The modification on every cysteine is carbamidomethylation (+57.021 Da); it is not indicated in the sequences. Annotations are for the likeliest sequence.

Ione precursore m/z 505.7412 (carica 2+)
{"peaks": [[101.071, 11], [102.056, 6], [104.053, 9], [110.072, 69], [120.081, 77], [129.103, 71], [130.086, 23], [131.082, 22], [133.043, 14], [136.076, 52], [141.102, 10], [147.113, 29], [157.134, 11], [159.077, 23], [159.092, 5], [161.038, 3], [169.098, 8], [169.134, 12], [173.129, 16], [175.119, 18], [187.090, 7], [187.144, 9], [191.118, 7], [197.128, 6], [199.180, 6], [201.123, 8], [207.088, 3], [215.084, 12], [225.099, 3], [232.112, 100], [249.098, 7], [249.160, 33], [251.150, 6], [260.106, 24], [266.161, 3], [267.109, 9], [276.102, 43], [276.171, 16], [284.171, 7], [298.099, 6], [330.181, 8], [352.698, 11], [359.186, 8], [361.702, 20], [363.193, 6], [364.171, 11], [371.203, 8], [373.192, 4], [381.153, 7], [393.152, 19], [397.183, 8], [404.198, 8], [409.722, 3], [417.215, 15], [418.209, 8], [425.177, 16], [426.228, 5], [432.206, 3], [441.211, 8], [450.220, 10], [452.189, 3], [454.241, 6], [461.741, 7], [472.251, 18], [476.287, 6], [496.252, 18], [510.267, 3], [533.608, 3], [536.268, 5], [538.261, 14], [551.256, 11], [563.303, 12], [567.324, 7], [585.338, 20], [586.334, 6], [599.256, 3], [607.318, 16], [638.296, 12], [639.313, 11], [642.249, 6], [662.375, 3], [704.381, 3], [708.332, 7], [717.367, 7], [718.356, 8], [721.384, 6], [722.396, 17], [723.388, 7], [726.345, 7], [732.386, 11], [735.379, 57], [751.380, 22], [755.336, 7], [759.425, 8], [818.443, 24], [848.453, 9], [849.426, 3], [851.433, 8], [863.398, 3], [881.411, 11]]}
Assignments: y2 276.102; y3 404.198; y4 551.256; y5 638.296; y6 751.380; b2 260.106; b3 373.192; b6 735.379; y1-H2O 161.038; y7-NH3 2+ 417.215; b6-H2O 717.367; b6-NH3 718.356; b6-H2O 2+ 359.186; a1 133.043; a2 232.112; LSFK internal 476.287; immonium F 120.081
What it could be:
#1 CVLSFKPC | 95%
Modifications: only the fixed ones
Elemental formula: C44H71N11O12S2
Calculated mass: 1009.4725 Da
Precursor error: -4.6 ppm
Backbone bonds with an ion: 5 of 7
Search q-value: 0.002
Source protein: Oxysterol-binding protein (OSBPL1A, A0A8V0XLW6)
Position in protein: 743-750
Protein's organism: Gallus gallus
Precursor neutral mass: 1009.468 Da

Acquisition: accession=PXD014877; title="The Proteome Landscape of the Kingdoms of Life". Recorded for this sample: organism: Gallus gallus; fraction: high-pH fraction 7. Digested with trypsin. The instrument was Q Exactive, and the fragmentation method was HCD.